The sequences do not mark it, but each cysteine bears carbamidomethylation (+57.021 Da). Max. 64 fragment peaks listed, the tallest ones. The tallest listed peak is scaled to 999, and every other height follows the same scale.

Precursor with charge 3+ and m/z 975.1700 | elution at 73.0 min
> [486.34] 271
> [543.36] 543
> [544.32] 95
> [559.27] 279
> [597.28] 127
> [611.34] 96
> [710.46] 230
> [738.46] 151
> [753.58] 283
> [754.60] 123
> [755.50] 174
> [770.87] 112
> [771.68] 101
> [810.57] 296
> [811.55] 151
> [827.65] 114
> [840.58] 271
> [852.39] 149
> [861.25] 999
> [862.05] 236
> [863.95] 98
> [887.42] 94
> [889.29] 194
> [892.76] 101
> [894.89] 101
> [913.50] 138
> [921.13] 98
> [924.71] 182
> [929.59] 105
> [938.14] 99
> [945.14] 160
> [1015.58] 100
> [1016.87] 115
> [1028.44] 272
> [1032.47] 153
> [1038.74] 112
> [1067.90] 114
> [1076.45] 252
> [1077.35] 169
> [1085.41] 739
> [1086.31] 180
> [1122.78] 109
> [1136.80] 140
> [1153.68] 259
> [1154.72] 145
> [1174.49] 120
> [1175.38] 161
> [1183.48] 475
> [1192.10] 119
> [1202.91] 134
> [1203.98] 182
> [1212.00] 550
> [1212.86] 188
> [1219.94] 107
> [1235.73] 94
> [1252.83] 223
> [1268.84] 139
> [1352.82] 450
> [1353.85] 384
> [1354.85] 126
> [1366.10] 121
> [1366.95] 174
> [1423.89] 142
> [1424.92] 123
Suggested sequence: (pyro)-QLYNGPVNYDGLQLLVDNNGPLGPTLR, probability 0.99
Molecular formula: C131H203N35O41; Monoisotopic mass: 2922.4876 Da; Share of listed intensity explained: 48%; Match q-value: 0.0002; Protein's organism: Saccharomyces cerevisiae; Measured neutral mass: 2922.488 Da
What each peak is: y4 = 486.34, y5 = 543.36, y7 = 753.58, y8 = 810.57, y9 = 924.71, y10 = 1038.74, y11 = 1153.68, y12 = 1252.83, y17++ = 889.29, y19++ = 1028.44, y20++ = 1085.41, y22++ = 1183.48, y23++ = 1212.00, y24++ = 1268.84, b5 = 559.27, b7 = 755.50, b9 = 1032.47, b23++ = 1219.94, y12-NH3 = 1235.73, b7-NH3 = 738.46, b9-NH3 = 1015.58, b15-H2O++ = 827.65, y5 M+1 = 544.32, y7 M+1 = 754.60, y8 M+1 = 811.55, y11 M+1 = 1154.72

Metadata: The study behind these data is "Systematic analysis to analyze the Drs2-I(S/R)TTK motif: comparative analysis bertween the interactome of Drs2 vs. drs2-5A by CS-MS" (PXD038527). The sample material stems from Saccharomyces cerevisiae. The study examines which proteins bind the ISTTK motif in the N-terminal tail of the yeast flippase Drs2. GFP pull-downs after in vivo DSSO crosslinking compare the interactome of Drs2-GFP with that of the drs2-5A-GFP mutant (ISTTK replaced by AAAAA). Conditions of this sample: material: cells; treatment: DSSO crosslinking 2.5 mM; extract: GFP-Trap pull-down. Enzyme used for proteolysis: trypsin. Fragmentation by CID; spectra measured on LTQ Orbitrap Velos. MS2 resolution: low (0.5 m/z tolerance).